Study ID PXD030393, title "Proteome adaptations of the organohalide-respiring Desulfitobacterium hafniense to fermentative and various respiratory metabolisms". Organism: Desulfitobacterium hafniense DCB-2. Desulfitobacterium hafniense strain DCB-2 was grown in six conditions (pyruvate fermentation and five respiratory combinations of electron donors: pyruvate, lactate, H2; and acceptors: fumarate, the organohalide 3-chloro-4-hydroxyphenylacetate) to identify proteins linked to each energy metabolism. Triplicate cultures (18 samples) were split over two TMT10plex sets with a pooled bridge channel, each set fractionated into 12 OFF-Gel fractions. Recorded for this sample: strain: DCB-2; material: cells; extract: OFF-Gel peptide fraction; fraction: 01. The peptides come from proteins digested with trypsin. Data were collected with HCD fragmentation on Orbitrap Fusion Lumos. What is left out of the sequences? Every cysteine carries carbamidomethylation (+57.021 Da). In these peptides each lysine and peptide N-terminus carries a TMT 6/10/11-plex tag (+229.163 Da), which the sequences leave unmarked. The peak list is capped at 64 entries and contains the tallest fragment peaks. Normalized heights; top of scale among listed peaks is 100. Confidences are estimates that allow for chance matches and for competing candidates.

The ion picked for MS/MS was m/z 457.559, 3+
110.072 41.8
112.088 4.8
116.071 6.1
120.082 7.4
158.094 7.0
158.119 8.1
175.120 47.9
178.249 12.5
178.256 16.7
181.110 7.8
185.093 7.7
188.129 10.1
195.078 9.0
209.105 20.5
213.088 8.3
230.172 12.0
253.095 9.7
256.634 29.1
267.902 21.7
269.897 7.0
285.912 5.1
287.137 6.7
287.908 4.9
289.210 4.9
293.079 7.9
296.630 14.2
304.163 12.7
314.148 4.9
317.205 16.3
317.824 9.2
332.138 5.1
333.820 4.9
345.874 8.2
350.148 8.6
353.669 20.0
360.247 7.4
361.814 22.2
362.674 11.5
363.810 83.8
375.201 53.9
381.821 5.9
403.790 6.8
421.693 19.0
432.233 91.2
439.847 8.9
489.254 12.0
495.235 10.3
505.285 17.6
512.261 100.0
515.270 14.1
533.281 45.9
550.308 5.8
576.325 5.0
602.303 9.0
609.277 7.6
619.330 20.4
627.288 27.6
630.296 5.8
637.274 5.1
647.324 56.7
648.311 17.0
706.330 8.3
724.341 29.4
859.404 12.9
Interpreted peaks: 175.12: y1 +R; 304.16: y2 +E; 375.20: y3 +A; 512.26: y4 +H; 256.63: y4^2; 627.29: y5 +D; 314.15: y5^2; 724.34: y6 +P; 362.67: y6^2; 317.21: b1 +S; 432.23: b2 +D; 533.28: b3 +T; 647.32: b4 +N; 859.40: b6 +PD; 158.09: y1-NH3; 287.14: y2-NH3; 495.24: y4-NH3; 609.28: y5-H2O; 706.33: y6-H2O; 353.67: y6-H2O^2; 515.27: b3-H2O; 630.30: b4-NH3; 289.21: a1; 505.29: a3; 619.33: a4; 181.11: internal HA-CO; 185.09: internal PD-CO; 209.11: internal HA; 213.09: internal PD; 253.10: internal DH; 350.15: internal PDH; 110.07: imm. H; 112.09: imm. R-NH3; 230.17: intact tag
Possible peptides:
1) SDTNPDHAER (prob. 99%)
Modifications: only the fixed ones
Calculated mass: 1369.6425 Da
Share of listed intensity explained: 68%
Bonds covered: 9 of 9
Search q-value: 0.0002
Protein: Cobyrinic acid ac-diamide synthase (Dhaf_1984, B8FRA9)
Organism: Desulfitobacterium hafniense